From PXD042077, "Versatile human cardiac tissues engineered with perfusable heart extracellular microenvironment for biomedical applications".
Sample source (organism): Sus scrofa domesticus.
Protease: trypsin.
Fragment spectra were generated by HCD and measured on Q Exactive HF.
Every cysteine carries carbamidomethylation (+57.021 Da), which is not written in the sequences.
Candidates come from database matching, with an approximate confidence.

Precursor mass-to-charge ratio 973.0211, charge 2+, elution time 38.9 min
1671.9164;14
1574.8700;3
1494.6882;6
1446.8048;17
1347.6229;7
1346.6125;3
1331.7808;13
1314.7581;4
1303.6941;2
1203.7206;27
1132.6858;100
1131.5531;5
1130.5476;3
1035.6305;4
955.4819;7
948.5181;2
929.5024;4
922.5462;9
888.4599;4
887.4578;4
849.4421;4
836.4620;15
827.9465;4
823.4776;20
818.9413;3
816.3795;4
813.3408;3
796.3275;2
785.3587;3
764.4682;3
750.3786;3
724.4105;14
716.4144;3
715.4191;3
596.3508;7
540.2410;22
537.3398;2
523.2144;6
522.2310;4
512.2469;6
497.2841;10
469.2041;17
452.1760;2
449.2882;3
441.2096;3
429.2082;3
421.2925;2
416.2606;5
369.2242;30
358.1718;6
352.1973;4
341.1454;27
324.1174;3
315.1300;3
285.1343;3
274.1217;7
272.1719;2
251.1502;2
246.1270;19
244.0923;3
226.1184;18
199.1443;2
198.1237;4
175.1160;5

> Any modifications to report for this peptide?
No, nothing to report.

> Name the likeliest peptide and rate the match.
CLPQDQAPLVVQVQPPR, probability 99%

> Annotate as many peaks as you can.
175.1160 → y1
198.1237 → PQ-CO internal
199.1443 → VV internal
226.1184 → PQ internal
244.0923 → QD internal
246.1270 → a2
272.1719 → y2
274.1217 → b2
315.1300 → DQA internal
341.1454 → PQD internal
352.1973 → y3-NH3
369.2242 → y3
469.2041 → PQDQ internal
497.2841 → y4
537.3398 → PLVVQ internal
540.2410 → PQDQA internal
596.3508 → y5
724.4105 → y6
796.3275 → b7-NH3
823.4776 → y7
827.9465 → y15-NH3^2
836.4620 → y15^2
922.5462 → y8
1035.6305 → y9
1132.6858 → y10
1203.7206 → y11
1314.7581 → y12-NH3
1331.7808 → y12
1446.8048 → y13
1574.8700 → y14
1671.9164 → y15

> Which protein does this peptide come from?
Basement membrane-specific heparan sulfate proteoglycan core protein (A0A4X1W2W8), residues 1662 to 1678; the same sequence is also encoded elsewhere (other genes: 4).

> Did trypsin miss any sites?
Zero missed sites.